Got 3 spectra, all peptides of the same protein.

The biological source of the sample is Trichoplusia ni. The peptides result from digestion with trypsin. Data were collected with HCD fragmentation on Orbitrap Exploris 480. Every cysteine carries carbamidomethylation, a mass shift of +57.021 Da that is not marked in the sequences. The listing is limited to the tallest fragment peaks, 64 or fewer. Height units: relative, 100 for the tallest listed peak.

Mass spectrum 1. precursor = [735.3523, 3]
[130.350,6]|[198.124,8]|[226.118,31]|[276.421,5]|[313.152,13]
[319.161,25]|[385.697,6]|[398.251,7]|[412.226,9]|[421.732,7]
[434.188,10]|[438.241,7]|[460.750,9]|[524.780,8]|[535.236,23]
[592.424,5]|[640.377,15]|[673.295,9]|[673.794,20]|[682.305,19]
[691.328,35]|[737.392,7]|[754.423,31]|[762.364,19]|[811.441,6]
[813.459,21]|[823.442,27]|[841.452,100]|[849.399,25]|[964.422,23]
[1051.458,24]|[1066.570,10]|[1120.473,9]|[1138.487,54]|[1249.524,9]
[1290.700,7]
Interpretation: QIREINSPQSSDSAGVTDGDK - 99%
Peak annotations: int. PQ-CO at 198.12; int. PQ at 226.12; int. SPQ at 313.15; y3 at 319.16; b3 at 398.25; b7-H2O²⁺ at 412.23; y4 at 434.19; b8-H2O²⁺ at 460.75; b9-H2O²⁺ at 524.78; y5 at 535.24; b5 at 640.38; y14-H2O²⁺ at 673.30; y14-NH3²⁺ at 673.79; y14²⁺ at 682.31; y7 at 691.33; b6-NH3 at 737.39; b6 at 754.42; y8 at 762.36; a7 at 813.46; b7-H2O at 823.44; b7 at 841.45; y9 at 849.40; y10 at 964.42; y11 at 1051.46; b9 at 1066.57; y12-H2O at 1120.47; y12 at 1138.49; y13-NH3 at 1249.52

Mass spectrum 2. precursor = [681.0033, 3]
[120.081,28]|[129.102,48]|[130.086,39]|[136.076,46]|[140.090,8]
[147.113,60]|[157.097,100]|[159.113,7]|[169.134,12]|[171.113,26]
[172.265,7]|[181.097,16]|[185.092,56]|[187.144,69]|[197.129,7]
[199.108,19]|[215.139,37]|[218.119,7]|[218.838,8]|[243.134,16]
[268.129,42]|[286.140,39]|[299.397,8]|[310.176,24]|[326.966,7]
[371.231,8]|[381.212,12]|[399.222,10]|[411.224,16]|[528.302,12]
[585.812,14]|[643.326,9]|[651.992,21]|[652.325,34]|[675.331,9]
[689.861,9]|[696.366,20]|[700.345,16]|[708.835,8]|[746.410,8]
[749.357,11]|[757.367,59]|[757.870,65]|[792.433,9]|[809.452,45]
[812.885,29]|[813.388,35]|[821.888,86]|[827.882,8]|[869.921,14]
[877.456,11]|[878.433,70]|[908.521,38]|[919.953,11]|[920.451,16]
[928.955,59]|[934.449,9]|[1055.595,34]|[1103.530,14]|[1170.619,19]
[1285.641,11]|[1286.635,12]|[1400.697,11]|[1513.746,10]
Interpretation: SPTLENNDDFVLRETYK - 99%
Peak annotations: imm F at 120.08; y1-H2O at 129.10; y1-NH3 at 130.09; imm Y at 136.08; y1 at 147.11; a2 at 157.10; int. PT-CO at 171.11; int. PT-H2O at 181.10; b2 at 185.09; int. TL-CO at 187.14; int. TL-H2O at 197.13; int. PT at 199.11; int. TL at 215.14; int. LE at 243.13; b3-H2O at 268.13; b3 at 286.14; y2 at 310.18; a4 at 371.23; b4-H2O at 381.21; b4 at 399.22; y3 at 411.22; y8²⁺ at 528.30; y9²⁺ at 585.81; y10²⁺ at 643.33; y16³⁺ at 651.99; y16³⁺ 13C at 652.33; precursor-NH3³⁺ at 675.33; y5 at 696.37; y11²⁺ at 700.35; y12²⁺ at 757.37; y12²⁺ 13C at 757.87; y6 at 809.45; y13-H2O²⁺ at 812.89; y13-H2O²⁺ 13C at 813.39; y13²⁺ at 821.89; y14-NH3²⁺ at 869.92; y14²⁺ at 878.43; y7 at 908.52; y15-H2O²⁺ at 919.95; y15-H2O²⁺ 13C at 920.45; y15²⁺ at 928.96; y8 at 1055.60; y9 at 1170.62; y10 at 1285.64; y10 13C at 1286.64

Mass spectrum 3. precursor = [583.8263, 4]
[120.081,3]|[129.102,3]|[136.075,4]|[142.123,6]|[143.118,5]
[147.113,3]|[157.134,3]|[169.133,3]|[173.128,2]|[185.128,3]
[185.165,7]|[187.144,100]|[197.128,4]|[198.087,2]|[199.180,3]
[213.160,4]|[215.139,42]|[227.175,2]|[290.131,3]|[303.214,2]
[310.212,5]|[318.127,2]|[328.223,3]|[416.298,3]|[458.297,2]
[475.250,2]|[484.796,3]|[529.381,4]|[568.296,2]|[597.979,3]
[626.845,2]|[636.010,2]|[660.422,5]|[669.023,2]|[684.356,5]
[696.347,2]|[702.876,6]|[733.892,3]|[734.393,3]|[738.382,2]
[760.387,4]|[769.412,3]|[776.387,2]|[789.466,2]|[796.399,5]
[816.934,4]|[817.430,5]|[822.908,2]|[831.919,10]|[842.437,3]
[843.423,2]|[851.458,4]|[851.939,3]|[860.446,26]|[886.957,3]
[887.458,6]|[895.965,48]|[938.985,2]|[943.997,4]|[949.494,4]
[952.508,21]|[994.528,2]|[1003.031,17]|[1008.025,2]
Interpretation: TLITLASLDRVAECEMLIRK - 99%
Peak annotations: y1-H2O at 129.10; y1 at 147.11; int. LA-CO at 157.13; int. LA at 185.13; a2 at 187.14; b2-H2O at 197.13; int. LI-CO at 199.18; b2 at 215.14; int. LI at 227.18; y2 at 303.21; b3-H2O at 310.21; b3 at 328.22; y3 at 416.30; y7²⁺ at 475.25; y4 at 529.38; y5 at 660.42; y17³⁺ at 669.02; y11²⁺ at 702.88; y12²⁺ at 760.39; y6 at 789.47; y13²⁺ at 816.93; y13²⁺ 13C at 817.43; y14-NH3²⁺ at 851.94; y14²⁺ at 860.45; y15-H2O²⁺ at 886.96; y15-NH3²⁺ at 887.46; y15²⁺ at 895.97; y16-NH3²⁺ at 944.00; y7 at 949.49; y16²⁺ at 952.51; y17²⁺ at 1003.03

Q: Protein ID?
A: Conserved oligomeric Golgi complex subunit 2 (LOC113498660, A0A7E5W2Q7).

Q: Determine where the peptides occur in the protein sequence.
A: TLITLASLDRVAECEMLIRK (223-242), SPTLENNDDFVLRETYK (393-409), QIREINSPQSSDSAGVTDGDK (625-645).

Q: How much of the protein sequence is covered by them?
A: 8% of the protein: 58 of 691 residues.